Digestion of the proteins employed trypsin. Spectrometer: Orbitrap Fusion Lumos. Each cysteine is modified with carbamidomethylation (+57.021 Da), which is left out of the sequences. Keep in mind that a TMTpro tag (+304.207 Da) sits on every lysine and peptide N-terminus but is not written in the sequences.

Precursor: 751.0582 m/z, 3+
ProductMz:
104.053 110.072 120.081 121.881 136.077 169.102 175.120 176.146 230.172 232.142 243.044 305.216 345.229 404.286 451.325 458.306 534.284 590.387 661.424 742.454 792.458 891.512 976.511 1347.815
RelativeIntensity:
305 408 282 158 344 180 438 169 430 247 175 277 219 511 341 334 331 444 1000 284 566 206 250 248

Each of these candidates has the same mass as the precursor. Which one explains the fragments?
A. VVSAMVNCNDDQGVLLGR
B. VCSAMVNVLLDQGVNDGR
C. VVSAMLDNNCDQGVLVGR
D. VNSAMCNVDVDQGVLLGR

Candidate A: VVSAMVNCNDDQGVLLGR. Series b and y, matched ions: 10 for A, 3 for B, 6 for C and 6 for D.

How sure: 99%
Matched peaks:
m/z 104.053: M immonium
m/z 175.120: y1
m/z 232.142: y2
m/z 305.216: tag ion
m/z 345.229: y3
m/z 404.286: b1
m/z 458.306: y4
m/z 590.387: b3
m/z 661.424: b4
m/z 742.454: y7
m/z 792.458: b5
m/z 891.512: b6